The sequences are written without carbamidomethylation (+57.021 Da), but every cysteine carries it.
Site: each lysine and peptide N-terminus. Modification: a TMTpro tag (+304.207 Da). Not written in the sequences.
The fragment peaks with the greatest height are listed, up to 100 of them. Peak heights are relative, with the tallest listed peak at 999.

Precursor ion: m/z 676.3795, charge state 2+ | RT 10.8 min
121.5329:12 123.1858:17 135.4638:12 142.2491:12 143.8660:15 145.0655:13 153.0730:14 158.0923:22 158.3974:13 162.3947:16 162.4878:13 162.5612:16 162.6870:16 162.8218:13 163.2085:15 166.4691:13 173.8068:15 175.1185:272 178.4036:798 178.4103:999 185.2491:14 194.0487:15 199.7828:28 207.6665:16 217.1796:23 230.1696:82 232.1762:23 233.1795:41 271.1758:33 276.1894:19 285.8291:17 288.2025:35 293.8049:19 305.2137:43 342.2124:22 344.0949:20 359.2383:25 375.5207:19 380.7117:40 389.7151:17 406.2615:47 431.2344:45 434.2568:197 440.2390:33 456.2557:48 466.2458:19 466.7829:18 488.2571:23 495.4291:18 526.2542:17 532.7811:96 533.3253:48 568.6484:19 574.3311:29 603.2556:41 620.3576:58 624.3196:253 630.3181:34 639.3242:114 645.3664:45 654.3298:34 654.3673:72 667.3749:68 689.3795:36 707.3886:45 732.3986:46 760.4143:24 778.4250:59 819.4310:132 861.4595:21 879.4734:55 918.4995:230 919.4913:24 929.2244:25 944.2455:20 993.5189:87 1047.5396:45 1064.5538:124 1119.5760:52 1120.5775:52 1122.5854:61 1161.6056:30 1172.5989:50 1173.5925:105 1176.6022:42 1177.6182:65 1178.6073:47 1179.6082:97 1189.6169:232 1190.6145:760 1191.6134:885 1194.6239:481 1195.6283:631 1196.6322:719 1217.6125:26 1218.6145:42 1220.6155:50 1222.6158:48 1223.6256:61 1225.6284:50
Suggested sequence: EVSSATNALR, confident, 99%
Elemental formula: C50[13C]7H99N15[15N]2O20
Monoisotopic mass: 1350.7428 Da
Precursor mass error: +1.2 ppm
Matched intensity: 19%
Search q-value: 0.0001
Source protein: U1 small nuclear ribonucleoprotein A (SNRPA, P09012)
Order not fixed by the main ion series: none
Fragment annotation: 158.0923 = y1-NH3 | 175.1185 = y1 | 271.1758 = y2-NH3 | 288.2025 = y2 | 305.2137 = tag ion | 342.2124 = y3-NH3 | 359.2383 = y3 | 406.2615 = a1 | 434.2568 = b1 | 456.2557 = y4-NH3 | 533.3253 = b2 | 574.3311 = y5 | 620.3576 = b3 | 645.3664 = y6 | 667.3749 = prec-H2O(2+) | 689.3795 = b4-H2O | 707.3886 = b4 | 732.3986 = y7 | 760.4143 = b5-H2O | 778.4250 = b5 | 819.4310 = y8 | 861.4595 = b6-H2O | 879.4734 = b6 | 918.4995 = y9 | 993.5189 = b7 | 1064.5538 = b8

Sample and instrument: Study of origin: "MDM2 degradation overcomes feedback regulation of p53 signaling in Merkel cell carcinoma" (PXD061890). The biological material was derived from Homo sapiens. Peptides were generated by digestion with trypsin. Instrument: Orbitrap Fusion Lumos, HCD.